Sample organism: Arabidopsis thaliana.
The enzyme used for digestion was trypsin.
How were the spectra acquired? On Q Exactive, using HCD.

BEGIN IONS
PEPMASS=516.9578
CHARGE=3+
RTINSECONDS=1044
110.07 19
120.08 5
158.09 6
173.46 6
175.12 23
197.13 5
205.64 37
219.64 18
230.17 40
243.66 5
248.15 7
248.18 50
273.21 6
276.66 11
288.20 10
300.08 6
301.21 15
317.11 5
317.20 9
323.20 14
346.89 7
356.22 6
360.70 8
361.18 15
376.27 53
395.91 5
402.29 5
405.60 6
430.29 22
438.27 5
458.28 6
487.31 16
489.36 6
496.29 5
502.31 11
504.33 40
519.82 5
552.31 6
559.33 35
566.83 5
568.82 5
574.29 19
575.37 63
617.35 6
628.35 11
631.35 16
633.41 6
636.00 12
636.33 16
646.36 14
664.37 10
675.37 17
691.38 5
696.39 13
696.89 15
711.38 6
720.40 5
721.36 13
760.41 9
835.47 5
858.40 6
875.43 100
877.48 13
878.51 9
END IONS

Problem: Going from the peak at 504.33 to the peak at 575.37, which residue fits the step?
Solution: Observed difference: 71.04. Matching residue: alanine (A). Residue mass: 71.04.

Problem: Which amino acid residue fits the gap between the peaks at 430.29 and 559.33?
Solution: The gap is 129.04, which matches glutamate (E), residue mass 129.04.

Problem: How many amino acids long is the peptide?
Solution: 10 residues in total.

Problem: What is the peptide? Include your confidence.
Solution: [+229.1629]-SIESNDVAQK[+229.1629]
Match confidence: very high

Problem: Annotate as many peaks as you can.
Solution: b6+ (875.43) | y3+ (575.37) | y1+ (376.27) | y2+ (504.33) | whole tag (230.17) | b3+ (559.33) | b2+ (430.29) | y2-NH3+ (487.31) | b4+ (646.36) | b4-H2O+ (628.35) | b5+ (760.41) | b1+ (317.20) | b6-NH3+ (858.40) | SND internal (317.11) | a2+ (402.29)

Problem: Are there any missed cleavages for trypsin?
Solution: Zero.

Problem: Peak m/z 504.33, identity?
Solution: The ion y2+ accounts for m/z 504.33: the last 2 residues (QK), charge 1+.

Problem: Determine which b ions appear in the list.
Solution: b1, b2, b3, b4, b5 and b6.